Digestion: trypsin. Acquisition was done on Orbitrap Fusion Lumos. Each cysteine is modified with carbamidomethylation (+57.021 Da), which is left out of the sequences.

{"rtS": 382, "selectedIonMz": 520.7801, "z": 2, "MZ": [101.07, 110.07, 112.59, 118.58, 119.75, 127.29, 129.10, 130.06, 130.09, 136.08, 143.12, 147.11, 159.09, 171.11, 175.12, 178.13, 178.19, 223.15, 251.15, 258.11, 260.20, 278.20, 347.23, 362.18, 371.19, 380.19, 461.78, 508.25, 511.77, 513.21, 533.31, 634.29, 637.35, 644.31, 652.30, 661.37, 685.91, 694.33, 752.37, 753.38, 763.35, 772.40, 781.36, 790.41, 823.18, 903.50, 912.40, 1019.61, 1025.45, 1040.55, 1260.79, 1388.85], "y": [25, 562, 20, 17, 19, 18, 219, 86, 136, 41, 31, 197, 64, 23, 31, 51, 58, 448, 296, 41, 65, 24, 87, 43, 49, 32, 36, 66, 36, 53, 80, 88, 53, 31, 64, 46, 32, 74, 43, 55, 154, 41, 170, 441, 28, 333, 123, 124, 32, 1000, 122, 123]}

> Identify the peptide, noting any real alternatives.
HIEQWSLK 0.99

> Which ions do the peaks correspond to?
147.11 (y1) | 260.20 (y2) | 347.23 (y3) | 533.31 (y4) | 661.37 (y5) | 790.41 (y6) | 903.50 (y7) | 251.15 (b2) | 380.19 (b3) | 508.25 (b4) | 694.33 (b5) | 781.36 (b6) | 129.10 (y1-H2O) | 130.09 (y1-NH3) | 772.40 (y6-H2O) | 362.18 (b3-H2O) | 763.35 (b6-H2O) | 223.15 (a2) | 511.77 (p-H2O++) | 1040.55 (p) | 258.11 (internal EQ) | 371.19 (internal IEQ) | 101.07 (Imm-Q) | 110.07 (Imm-H) | 159.09 (Imm-W)

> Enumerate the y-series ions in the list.
y1, y2, y3, y4, y5, y6 and y7.

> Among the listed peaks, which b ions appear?
b2, b3, b4, b5 and b6.

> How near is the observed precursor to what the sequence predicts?
The m/z calculates to 520.7798, so the error is +0.5 ppm.